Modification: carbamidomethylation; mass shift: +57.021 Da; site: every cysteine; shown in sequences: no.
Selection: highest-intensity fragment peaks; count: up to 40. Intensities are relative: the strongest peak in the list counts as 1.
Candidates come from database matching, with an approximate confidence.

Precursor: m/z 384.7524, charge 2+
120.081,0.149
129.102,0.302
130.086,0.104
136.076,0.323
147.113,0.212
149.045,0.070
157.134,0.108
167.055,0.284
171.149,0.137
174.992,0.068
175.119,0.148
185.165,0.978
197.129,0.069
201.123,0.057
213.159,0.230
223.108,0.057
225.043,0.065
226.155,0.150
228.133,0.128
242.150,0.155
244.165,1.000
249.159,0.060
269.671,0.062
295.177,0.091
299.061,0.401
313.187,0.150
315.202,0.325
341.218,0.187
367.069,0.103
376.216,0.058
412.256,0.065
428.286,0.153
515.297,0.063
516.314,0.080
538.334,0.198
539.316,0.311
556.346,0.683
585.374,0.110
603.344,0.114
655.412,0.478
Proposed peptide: IVQLAPK
Confidence: 99%
Next best: n/a
Modified residues: none
Elemental formula: C36H65N9O9
Precursor error: -0.4 ppm
Intensity explained: 66%
Organism: Candida albicans
Peak assignments: 129.102 y1-H2O, 130.086 y1-NH3, 147.113 y1, 185.165 a2, 213.159 b2, 226.155 y2-H2O, 228.133 internal-VQ, 242.150 internal-QL, 244.165 y2, 313.187 internal-QLA, 315.202 y3, 341.218 b3, 412.256 internal-VQLA, 428.286 y4, 539.316 y5-NH3, 556.346 y5, 655.412 y6

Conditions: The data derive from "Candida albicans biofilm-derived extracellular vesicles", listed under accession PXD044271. Species: Candida albicans. Sample details: strain: SC5314; material: biofilm-derived extracellular vesicles; medium: RPMI 1640 with HEPES; time: 48 h biofilm growth. Proteolysis: trypsin. Spectrometer: Q Exactive HF.